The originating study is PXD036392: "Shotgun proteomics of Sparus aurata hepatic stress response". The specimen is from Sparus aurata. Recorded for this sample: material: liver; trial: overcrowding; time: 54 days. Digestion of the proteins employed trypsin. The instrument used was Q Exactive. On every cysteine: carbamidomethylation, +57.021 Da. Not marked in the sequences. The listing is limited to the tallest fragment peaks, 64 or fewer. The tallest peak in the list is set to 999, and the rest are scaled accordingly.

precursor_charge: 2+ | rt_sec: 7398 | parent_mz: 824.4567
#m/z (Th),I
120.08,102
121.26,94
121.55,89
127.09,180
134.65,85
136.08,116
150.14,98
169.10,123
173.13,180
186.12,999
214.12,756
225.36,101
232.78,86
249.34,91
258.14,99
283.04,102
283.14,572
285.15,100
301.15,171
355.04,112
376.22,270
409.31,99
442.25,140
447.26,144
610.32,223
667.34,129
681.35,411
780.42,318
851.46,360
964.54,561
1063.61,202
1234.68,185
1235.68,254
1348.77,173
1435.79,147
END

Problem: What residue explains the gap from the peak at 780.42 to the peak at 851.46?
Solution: The separation is 71.04, consistent with alanine (A) at residue mass 71.04.

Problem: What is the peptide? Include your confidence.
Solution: NVSLGNVLAVAYATQK - almost certain

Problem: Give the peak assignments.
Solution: 376.22 is y3 | 447.26 is y4 | 610.32 is y5 | 681.35 is y6 | 780.42 is y7 | 851.46 is y8 | 964.54 is y9 | 1063.61 is y10 | 1234.68 is y12 | 214.12 is b2 | 301.15 is b3 | 258.14 is y2-17 | 283.14 is b3-18 | 667.34 is b7-17 | 186.12 is a2 | 285.15 is int LGN | 136.08 is imm(Y) | 1235.68 is y12 iso1